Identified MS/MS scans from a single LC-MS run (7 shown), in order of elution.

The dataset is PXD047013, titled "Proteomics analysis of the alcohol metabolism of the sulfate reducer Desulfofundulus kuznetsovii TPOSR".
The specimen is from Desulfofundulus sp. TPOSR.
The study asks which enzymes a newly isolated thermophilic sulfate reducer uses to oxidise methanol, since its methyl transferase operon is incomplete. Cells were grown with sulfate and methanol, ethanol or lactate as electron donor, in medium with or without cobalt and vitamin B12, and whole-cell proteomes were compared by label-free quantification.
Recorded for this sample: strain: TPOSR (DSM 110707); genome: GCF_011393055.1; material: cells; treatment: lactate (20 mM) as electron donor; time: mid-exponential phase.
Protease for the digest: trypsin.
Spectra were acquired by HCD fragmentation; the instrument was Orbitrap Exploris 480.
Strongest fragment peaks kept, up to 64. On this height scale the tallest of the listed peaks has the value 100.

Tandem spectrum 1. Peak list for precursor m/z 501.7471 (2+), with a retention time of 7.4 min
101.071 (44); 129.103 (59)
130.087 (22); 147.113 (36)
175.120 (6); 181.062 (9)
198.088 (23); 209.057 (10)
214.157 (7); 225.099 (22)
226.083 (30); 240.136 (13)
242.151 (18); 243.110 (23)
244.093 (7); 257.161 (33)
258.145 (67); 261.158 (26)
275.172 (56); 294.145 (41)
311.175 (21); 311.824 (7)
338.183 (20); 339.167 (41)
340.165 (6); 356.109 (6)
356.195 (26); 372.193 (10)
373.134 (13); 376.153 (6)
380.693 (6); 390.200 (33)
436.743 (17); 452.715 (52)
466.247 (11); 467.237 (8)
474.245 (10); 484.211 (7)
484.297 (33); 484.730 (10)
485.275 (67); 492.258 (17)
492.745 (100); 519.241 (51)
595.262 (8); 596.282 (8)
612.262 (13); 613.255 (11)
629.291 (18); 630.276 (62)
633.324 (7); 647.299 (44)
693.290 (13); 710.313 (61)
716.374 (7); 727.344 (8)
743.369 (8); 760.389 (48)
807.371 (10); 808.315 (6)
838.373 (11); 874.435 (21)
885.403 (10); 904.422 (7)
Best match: QNLQEDQK [99%]
Bond coverage: 7 of 7
What each peak is: 101.071 is a1; 129.103 is y1-H2O; 130.087 is y1-NH3; 147.113 is y1; 214.157 is internal LQ-CO; 225.099 is b2-H2O; 226.083 is b2-NH3; 242.151 is internal LQ; 243.110 is b2; 244.093 is internal DQ; 257.161 is y2-H2O; 258.145 is y2-NH3; 275.172 is y2; 338.183 is b3-H2O; 339.167 is b3-NH3; 356.195 is b3; 372.193 is y3-H2O; 373.134 is internal QED; 380.693 is y6^2; 390.200 is y3; 466.247 is b4-H2O; 492.745 is parent-H2O^2; 519.241 is y4; 629.291 is y5-H2O; 630.276 is y5-NH3; 647.299 is y5; 710.313 is b6-H2O; 743.369 is y6-NH3; 760.389 is y6; 838.373 is b7-H2O; 874.435 is y7

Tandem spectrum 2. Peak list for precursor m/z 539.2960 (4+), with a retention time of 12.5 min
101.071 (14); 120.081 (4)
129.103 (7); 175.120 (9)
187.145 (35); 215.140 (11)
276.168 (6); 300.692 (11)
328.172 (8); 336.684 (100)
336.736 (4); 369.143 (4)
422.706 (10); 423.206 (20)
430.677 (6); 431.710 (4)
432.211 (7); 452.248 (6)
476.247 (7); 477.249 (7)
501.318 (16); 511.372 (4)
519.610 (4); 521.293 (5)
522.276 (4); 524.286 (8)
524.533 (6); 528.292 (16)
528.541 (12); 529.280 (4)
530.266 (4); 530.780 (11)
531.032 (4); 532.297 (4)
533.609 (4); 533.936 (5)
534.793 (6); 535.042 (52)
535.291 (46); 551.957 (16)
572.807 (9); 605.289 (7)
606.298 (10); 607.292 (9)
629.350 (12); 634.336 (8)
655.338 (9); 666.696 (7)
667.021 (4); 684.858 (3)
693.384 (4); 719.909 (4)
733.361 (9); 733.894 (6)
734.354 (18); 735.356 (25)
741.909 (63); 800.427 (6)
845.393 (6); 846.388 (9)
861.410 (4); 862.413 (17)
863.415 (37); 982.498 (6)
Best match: PRFRDPQLTSRPSDKTPR [99%]
Bond coverage: 9 of 17
What each peak is: 101.071 is imm(Q); 120.081 is imm(F); 175.120 is y1; 187.145 is internal LT-CO; 215.140 is internal LT; 328.172 is b5-NH3^2; 336.684 is b5^2; 432.211 is internal SDKT; 452.248 is b11^3; 501.318 is y4; 522.276 is y9^2; 534.793 is parent-H2O^4; 535.042 is parent-NH3^4; 535.291 is parent-NH3^4 13C; 551.957 is b14^3; 572.807 is y10^2; 629.350 is y11^2; 634.336 is y16^3; 655.338 is b5-NH3; 684.858 is y12-NH3^2; 693.384 is y12^2; 741.909 is y13^2; 800.427 is y7

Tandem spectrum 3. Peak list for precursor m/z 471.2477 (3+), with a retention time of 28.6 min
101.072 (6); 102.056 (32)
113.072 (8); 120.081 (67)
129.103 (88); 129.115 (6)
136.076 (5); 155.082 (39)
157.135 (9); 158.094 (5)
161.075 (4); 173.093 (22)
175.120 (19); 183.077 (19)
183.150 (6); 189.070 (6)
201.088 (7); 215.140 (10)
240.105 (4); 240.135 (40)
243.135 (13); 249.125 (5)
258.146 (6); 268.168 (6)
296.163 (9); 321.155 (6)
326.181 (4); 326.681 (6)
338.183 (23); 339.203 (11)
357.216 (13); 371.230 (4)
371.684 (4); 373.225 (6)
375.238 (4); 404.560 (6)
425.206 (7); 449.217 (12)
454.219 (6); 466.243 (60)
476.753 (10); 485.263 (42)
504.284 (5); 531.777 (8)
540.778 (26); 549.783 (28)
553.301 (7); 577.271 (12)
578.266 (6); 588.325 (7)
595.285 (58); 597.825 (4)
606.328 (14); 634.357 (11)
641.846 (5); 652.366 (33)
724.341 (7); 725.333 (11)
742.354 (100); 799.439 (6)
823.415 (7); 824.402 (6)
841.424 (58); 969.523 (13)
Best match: EALEKVFEQYR [99%]
Bond coverage: 10 of 10
What each peak is: 101.072 is imm(Q); 102.056 is a1; 120.081 is imm(F); 129.115 is imm(R); 136.076 is imm(Y); 158.094 is y1-NH3; 173.093 is a2; 175.120 is y1; 183.077 is b2-H2O; 201.088 is b2; 215.140 is internal LE-CO; 240.135 is internal EK-H2O; 243.135 is internal LE; 258.146 is internal EK; 296.163 is b3-H2O; 321.155 is y2-NH3; 338.183 is y2; 339.203 is internal EKV-H2O; 357.216 is internal EKV; 371.230 is internal LEK; 371.684 is y5^2; 375.238 is internal KVF; 425.206 is b4-H2O; 449.217 is y3-NH3; 466.243 is y3; 476.753 is y7-NH3^2; 485.263 is y7^2; 504.284 is internal EKVF; 540.778 is y8-H2O^2; 549.783 is y8^2; 553.301 is b5-H2O; 577.271 is y4-H2O; 595.285 is y4; 606.328 is y9^2; 641.846 is y10^2; 652.366 is b6-H2O; 724.341 is y5-H2O; 725.333 is y5-NH3; 742.354 is y5; 799.439 is b7-H2O; 823.415 is y6-H2O; 824.402 is y6-NH3; 841.424 is y6; 969.523 is y7

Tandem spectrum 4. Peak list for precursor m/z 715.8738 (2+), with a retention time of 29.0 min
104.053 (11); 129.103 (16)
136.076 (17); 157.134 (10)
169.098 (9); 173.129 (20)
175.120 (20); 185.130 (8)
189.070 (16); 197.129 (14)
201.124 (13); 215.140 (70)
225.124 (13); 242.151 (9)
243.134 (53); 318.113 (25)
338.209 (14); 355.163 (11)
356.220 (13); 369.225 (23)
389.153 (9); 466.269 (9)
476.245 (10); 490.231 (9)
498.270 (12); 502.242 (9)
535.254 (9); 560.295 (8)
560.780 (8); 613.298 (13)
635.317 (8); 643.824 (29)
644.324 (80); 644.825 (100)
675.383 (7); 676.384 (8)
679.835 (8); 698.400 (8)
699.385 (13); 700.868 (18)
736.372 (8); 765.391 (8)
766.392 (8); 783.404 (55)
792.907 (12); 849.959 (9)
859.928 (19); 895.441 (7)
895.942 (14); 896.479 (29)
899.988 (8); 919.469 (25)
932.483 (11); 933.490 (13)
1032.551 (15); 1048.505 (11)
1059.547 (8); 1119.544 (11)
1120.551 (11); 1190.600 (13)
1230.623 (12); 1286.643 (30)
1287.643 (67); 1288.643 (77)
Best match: SLGNYIGIDEPPR [99%]
Bond coverage: 8 of 12
What each peak is: 136.076 is imm(Y); 173.129 is a2; 175.120 is y1; 201.124 is b2; 355.163 is b4-NH3; 369.225 is y3; 498.270 is y4; 535.254 is b5; 613.298 is y5; 765.391 is y7-H2O; 783.404 is y7; 896.479 is y8; 1059.547 is y9; 1230.623 is y11

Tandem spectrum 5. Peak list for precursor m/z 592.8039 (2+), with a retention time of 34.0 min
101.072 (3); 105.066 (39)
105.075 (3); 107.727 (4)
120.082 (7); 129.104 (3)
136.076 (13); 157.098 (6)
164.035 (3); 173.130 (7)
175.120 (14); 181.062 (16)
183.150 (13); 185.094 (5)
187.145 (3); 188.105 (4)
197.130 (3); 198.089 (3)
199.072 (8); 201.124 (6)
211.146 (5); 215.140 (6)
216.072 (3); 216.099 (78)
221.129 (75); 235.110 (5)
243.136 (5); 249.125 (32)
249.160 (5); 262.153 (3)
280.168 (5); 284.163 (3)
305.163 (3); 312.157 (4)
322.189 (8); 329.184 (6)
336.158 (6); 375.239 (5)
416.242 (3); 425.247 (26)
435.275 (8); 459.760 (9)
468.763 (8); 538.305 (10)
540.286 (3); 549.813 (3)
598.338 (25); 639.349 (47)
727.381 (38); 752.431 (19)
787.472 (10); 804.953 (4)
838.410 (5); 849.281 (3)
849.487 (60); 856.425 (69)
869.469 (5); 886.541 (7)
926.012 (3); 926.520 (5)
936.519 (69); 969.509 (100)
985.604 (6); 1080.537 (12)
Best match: SQLEEYLFR [99%]
Bond coverage: 7 of 8
What each peak is: 101.072 is imm(Q); 120.082 is imm(F); 136.076 is imm(Y); 175.120 is y1; 188.105 is a2; 198.089 is b2-H2O; 199.072 is b2-NH3; 215.140 is internal LE-CO; 216.099 is b2; 243.136 is internal LE; 305.163 is y2-NH3; 312.157 is b3-NH3; 322.189 is y2; 329.184 is b3; 435.275 is y3; 540.286 is y8-H2O^2; 598.338 is y4; 727.381 is y5; 838.410 is y6-H2O; 856.425 is y6; 969.509 is y7; 1080.537 is y8-NH3

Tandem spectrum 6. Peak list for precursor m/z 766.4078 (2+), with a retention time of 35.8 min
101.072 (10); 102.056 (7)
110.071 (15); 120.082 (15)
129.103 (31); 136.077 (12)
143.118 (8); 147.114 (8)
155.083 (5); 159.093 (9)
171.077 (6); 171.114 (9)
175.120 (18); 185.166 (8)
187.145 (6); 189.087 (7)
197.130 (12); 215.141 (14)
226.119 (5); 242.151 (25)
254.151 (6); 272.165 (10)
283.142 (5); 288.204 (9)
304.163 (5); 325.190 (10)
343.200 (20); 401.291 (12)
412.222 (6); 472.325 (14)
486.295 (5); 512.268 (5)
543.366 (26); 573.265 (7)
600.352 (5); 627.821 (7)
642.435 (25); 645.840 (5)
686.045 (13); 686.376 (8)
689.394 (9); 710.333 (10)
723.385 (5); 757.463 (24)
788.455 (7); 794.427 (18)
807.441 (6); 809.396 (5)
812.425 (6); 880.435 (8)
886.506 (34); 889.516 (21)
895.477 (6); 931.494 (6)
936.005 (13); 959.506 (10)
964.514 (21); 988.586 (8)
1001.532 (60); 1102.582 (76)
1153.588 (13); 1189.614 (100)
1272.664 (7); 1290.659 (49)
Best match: AGLTSTDEDVAALLR [99%]
Bond coverage: 12 of 14
What each peak is: 101.072 is a2; 102.056 is imm(E); 143.118 is internal GL-CO; 171.077 is internal TS-H2O; 171.114 is internal GL; 175.120 is y1; 187.145 is internal LT-CO; 189.087 is internal TS; 197.130 is internal LT-H2O; 215.141 is internal LT; 242.151 is b3; 254.151 is internal GLT-H2O; 272.165 is internal GLT; 288.204 is y2; 325.190 is b4-H2O; 343.200 is b4; 401.291 is y3; 412.222 is b5-H2O; 472.325 is y4; 543.366 is y5; 642.435 is y6; 645.840 is y12^2; 757.463 is y7; 886.506 is y8; 1001.532 is y9; 1102.582 is y10; 1189.614 is y11; 1272.664 is y12-H2O; 1290.659 is y12

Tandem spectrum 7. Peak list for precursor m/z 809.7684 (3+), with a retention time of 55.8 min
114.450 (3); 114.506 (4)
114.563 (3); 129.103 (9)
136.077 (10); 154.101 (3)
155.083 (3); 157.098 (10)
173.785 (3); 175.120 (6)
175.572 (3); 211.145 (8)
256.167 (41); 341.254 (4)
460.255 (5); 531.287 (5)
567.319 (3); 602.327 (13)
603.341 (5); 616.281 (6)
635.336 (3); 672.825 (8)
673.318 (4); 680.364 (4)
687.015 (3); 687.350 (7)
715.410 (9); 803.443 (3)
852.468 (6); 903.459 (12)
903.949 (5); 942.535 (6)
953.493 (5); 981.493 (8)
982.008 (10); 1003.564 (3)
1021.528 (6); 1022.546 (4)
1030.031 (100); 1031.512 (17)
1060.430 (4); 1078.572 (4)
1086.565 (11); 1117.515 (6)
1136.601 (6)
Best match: GVVLPGVGAFRDAMDNLIAAGLDR [90%]
Bond coverage: 11 of 23
What each peak is: 129.103 is a2; 155.083 is internal PG; 157.098 is b2; 175.120 is y1; 211.145 is internal LP; 256.167 is b3; 460.255 is y4; 531.287 is y5; 602.327 is y6; 715.410 is y7; 903.459 is y17^2; 942.535 is y9; 981.493 is y19^2; 1021.528 is y20-NH3^2; 1030.031 is y20^2; 1086.565 is y21^2